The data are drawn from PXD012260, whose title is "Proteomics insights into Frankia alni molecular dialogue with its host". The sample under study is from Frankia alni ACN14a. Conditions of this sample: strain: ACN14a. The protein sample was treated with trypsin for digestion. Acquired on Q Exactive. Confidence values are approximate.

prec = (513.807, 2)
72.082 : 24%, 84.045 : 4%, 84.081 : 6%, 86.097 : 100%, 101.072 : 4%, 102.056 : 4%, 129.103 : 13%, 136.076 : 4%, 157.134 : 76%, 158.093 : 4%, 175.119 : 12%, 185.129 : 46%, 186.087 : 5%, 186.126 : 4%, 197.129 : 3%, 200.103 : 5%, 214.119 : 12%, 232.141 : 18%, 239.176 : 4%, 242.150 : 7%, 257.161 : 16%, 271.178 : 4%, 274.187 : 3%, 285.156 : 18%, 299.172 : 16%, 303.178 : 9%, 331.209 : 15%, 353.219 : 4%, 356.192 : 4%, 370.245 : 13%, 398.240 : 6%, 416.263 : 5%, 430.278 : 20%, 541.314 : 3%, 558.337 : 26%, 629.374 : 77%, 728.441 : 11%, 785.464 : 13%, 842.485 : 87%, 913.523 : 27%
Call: LAGGVAQVVGR, probability 99%
PTMs: none; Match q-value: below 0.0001; Stretches of unproven order: none
Marked peaks: imm. V (72.082); imm. Q-NH3 (84.045); imm. L/I (86.097); imm. Q (101.072); a2 (157.134); y1-NH3 (158.093); y1 (175.119); b2 (185.129); internal AGG (186.087); internal AQ (200.103); internal GGV (214.119); y2 (232.141); b3 (242.150); a4 (271.178); internal AGGV (285.156); b4 (299.172); y3 (331.209); internal GVAQ (356.192); a5 (370.245); b5 (398.240); y4 (430.278); y5-NH3 (541.314); y5 (558.337); y6 (629.374); y7 (728.441); y8 (785.464); y9 (842.485); y10 (913.523)